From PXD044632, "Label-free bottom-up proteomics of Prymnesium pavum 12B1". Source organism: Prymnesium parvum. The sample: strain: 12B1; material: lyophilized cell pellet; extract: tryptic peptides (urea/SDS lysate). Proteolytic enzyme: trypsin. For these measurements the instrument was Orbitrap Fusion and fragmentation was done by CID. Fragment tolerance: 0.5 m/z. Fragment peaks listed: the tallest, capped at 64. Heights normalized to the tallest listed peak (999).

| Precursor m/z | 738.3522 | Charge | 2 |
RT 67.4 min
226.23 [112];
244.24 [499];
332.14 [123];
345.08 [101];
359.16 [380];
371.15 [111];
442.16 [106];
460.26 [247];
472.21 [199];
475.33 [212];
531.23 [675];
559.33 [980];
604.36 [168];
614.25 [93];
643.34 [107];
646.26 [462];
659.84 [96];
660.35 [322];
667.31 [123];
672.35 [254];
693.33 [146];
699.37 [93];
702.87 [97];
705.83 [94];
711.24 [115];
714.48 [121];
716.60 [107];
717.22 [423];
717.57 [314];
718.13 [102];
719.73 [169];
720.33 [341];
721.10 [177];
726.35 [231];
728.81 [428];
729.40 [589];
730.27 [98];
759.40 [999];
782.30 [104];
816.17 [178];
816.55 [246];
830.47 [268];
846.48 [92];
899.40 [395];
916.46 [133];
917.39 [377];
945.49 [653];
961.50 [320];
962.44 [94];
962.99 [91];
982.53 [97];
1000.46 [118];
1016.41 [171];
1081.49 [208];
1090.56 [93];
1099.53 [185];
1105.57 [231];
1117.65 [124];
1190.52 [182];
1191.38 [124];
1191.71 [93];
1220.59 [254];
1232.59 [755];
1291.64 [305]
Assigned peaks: 244.24 y2, 359.16 y3, 472.21 y4, 559.33 y5, 672.35 y6, 759.40 y7, 830.47 y8, 945.49 y9, 1105.57 y10, 1220.59 y11, 1291.64 y12, 702.87 y13 2+, 371.15 b4, 531.23 b5, 646.26 b6, 717.22 b7, 917.39 b9, 1117.65 b11, 1232.59 b12, 226.23 y2-H2O, 699.37 b7-H2O, 899.40 b9-H2O, 1099.53 b11-H2O, 729.40 p-H2O 2+
Shortlist:
1. ALADC(+57.02)DASISIDPK (prob. 99%)
Formula: C61H102N16O24S
Monoisotopic mass: 1474.6974 Da
Bond coverage: 12 of 13
Protein match: UDP-N-acetylglucosamine--peptide N-acetylglucosaminyltransferase SPINDLY (AB1Y20_001486, A0AB34K8I6)
Residues: 121-134
Organism: Prymnesium parvum
Neutral mass: 1474.690 Da
Order taken from the database: P13-K14